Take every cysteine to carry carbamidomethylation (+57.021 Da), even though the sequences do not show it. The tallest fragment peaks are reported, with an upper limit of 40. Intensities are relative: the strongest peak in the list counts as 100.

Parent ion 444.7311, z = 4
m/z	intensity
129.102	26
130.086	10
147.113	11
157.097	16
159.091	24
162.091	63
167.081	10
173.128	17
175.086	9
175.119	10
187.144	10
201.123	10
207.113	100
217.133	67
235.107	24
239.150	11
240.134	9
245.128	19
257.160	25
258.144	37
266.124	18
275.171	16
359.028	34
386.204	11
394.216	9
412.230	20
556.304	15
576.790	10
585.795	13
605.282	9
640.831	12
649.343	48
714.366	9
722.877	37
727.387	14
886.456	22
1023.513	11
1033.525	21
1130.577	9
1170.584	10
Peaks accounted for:
- y1 +K, 147.113
- y2 +Q, 275.171
- y3 +H, 412.230
- y6 +PAF, 727.387
- y9^2 +DRL, 556.304
- y10^2 +W, 649.343
- y11^2 +F, 722.877
- y12^4 +P, 386.204
- b2 +FS, 235.107
- y1-H2O, 129.102
- y1-NH3, 130.086
- y2-H2O, 257.160
- y2-NH3, 258.144
- y3-H2O, 394.216
- y10-NH3^2, 640.831
- y11-NH3^2, 714.366
- a2, 207.113
- int(PF-CO), 217.133
- int(PF), 245.128
- int(HQ), 266.124
- int(FWDR), 605.282
- imm W, 159.091
Best candidate: FSPFWDRLPAFHQK
Confidence: 99%
Modified residues: none | Theoretical neutral mass: 1774.8944 Da | Precursor mass error: +0.5 ppm | Matched intensity: 65% | Cleavages seen: 8 of 13 | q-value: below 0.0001 | Observed mass: 1774.895 Da | Order not fixed by the main ion series: F1-S2, D6-L8, P9-F11

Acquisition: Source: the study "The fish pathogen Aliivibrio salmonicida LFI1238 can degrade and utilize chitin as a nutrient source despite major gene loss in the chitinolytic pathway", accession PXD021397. The biological source of the sample is Aliivibrio salmonicida LFI1238. Recorded for this sample: strain: LFI1238; medium: minimal medium with 1% beta-chitin as sole carbon source; time: mid-exponential phase. The protease here was trypsin. These are HCD spectra acquired on Q Exactive.